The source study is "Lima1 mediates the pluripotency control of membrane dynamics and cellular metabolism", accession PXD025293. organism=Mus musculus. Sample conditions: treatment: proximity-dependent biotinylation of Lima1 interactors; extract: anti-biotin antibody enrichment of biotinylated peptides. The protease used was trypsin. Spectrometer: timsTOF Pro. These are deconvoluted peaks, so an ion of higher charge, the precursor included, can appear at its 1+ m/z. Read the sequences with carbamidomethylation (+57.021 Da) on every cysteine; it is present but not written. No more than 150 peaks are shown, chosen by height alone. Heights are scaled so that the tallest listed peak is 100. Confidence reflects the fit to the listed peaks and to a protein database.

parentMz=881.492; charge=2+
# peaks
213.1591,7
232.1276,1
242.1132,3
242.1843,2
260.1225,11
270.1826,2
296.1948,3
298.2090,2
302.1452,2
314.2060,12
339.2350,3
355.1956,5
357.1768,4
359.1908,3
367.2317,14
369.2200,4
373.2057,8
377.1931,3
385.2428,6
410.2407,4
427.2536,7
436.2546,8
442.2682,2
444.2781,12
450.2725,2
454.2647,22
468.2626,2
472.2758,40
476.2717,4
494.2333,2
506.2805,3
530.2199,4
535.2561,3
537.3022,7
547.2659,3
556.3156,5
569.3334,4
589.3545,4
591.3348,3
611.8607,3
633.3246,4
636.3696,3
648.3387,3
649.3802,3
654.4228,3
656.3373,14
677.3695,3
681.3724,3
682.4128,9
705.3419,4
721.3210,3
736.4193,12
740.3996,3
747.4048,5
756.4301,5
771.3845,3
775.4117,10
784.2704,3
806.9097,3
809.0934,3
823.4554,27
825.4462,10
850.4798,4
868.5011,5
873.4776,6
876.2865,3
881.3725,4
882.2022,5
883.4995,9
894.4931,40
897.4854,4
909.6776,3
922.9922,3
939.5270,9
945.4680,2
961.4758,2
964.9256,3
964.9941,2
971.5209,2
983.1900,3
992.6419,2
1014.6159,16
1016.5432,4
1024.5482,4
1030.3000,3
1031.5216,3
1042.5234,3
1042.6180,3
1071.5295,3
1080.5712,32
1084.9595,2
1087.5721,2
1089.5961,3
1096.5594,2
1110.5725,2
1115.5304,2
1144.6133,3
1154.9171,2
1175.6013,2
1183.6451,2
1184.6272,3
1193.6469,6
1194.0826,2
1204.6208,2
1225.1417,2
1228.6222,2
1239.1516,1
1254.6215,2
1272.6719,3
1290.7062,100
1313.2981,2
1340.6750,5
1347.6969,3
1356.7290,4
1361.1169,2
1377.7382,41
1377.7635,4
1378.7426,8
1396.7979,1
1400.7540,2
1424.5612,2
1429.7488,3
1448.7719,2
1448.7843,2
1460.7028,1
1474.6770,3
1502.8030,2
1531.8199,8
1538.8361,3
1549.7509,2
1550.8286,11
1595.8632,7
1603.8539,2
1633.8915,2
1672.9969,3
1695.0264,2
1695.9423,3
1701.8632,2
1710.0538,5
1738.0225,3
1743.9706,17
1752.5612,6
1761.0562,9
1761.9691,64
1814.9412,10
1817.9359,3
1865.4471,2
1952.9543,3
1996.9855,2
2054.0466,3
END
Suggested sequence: LVTASPLWASFLESLK
Probability correct: 99%
Modified residues: none | Elemental formula: C84H132N18O23 | Calculated monoisotopic mass: 1760.9713 Da | Backbone bonds with an ion: 11 of 15 | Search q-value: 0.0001 | Protein match: Protein ecdysoneless homolog (Ecd, Q9CS74) | Position in protein: 326-341 | Taxon: Mus musculus | Precursor neutral mass: 1760.969 Da | Specificity: one end was not made by the enzyme
Labelled peaks:
| m/z | ion |
|---|---|
| 476.2717 | y4 |
| 589.3545 | y5 |
| 736.4193 | y6 |
| 823.4554 | y7 |
| 894.4931 | y8 |
| 1080.5712 | y9 |
| 1193.6469 | y10 |
| 1290.7062 | y11 |
| 1377.7382 | y12 |
| 1448.7719 | y13 |
| 775.4117 | y14 2+ |
| 213.1591 | b2 |
| 314.2060 | b3 |
| 385.2428 | b4 |
| 472.2758 | b5 |
| 569.3334 | b6 |
| 682.4128 | b7 |
| 868.5011 | b8 |
| 939.5270 | b9 |
| 242.1843 | y2-H2O |
| 1531.8199 | y14-H2O |
| 296.1948 | b3-H2O |
| 367.2317 | b4-H2O |
| 454.2647 | b5-H2O |
| 850.4798 | b8-H2O |
| 444.2781 | a5 |
| 1761.9691 | prec |
| 242.1132 | internal TAS-H2O |
| 260.1225 | internal TAS |
| 357.1768 | internal TASP |
| 359.1908 | internal VTAS |
| 468.2626 | internal PLWA |
| 1378.7426 | y12 isotope |